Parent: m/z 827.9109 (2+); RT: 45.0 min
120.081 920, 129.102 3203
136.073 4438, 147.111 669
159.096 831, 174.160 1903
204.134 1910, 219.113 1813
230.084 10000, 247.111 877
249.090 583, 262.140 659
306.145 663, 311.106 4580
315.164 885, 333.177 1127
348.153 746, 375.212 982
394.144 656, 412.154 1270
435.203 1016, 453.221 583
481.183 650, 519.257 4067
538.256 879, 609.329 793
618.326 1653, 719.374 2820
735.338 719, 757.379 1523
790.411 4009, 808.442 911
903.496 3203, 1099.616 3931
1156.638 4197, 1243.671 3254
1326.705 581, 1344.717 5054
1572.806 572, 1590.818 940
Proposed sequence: YM[Oxidation]TSGPVLATVWEGK - 99%
PTMs: oxidation on M2
Explained intensity: 60%
Bond coverage: 12 of 14
Observed mass: 1653.807 Da
Stretches of unproven order: Y1-M2, P6-V7
Annotation: 1344.717 (y13), 311.106 (b2), 1156.638 (y11), 519.257 (y4), 790.411 (y7), 1099.616 (y10), 1243.671 (y12), 129.102 (y1-H2O), 903.496 (y8), 719.374 (y6), 204.134 (y2), 618.326 (y5), 412.154 (b3), 333.177 (y3), 315.164 (y3-H2O), 348.153 (b3-CH4SO), 147.111 (y1), 394.144 (b3-H2O), 249.090 (int(M[Oxidation]T)), 1326.705 (y13-H2O)

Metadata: The peptides result from digestion with trypsin.